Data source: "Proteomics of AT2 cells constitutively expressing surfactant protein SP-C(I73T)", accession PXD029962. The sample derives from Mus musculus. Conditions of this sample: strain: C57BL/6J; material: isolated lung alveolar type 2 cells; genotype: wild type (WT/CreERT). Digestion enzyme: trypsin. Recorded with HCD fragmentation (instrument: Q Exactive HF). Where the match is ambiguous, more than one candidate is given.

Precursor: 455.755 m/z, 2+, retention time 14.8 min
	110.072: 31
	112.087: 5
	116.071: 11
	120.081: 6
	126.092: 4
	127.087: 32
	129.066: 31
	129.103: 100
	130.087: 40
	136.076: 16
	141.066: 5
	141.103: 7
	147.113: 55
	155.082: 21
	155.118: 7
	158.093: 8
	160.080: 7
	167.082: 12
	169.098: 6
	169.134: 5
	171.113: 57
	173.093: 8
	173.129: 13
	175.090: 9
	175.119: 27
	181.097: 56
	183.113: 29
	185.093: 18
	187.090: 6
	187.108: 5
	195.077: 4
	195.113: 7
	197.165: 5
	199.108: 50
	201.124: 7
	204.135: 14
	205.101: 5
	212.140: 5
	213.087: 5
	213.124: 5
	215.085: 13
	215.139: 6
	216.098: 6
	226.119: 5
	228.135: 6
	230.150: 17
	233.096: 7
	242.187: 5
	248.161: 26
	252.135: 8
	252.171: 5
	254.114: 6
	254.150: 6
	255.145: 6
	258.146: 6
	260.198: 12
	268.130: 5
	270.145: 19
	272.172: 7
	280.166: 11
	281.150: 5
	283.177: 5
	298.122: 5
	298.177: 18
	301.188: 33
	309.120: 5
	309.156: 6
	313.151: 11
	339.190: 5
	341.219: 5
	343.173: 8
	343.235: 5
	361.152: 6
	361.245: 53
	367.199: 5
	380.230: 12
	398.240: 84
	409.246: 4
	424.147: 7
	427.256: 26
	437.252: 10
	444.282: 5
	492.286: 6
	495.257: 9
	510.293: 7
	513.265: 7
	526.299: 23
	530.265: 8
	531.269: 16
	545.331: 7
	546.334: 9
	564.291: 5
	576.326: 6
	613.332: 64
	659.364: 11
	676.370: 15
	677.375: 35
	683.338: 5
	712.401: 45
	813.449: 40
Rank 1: PTVSAGPPGK
Posterior probability: 0.99
Competing matches: n/a
Intensity explained: 50% | Bond coverage: 9 of 9 | Protein match: Chitinase-like protein 4 (Chil4, Q91Z98) | Location: 284-293 | Species: Mus musculus | Cleavage: one end was not made by the enzyme | Order not shown by the fragments: none
Fragment matches: 129.103 is y1-H2O, 130.087 is y1-NH3, 147.113 is y1, 171.113 is a2, 181.097 is b2-H2O, 187.108 is y2-NH3, 199.108 is b2, 204.135 is y2, 216.098 is int SAG, 226.119 is int AGP, 228.135 is y5++, 252.135 is int GPP, 258.146 is int VSA, 280.166 is b3-H2O, 283.177 is y3-H2O, 298.177 is b3, 301.188 is y3, 309.156 is int GPPG, 313.151 is int SAGP, 367.199 is b4-H2O, 380.230 is y4-H2O, 398.240 is y4, 495.257 is b6-H2O, 513.265 is b6, 526.299 is y6, 613.332 is y7, 712.401 is y8, 813.449 is y9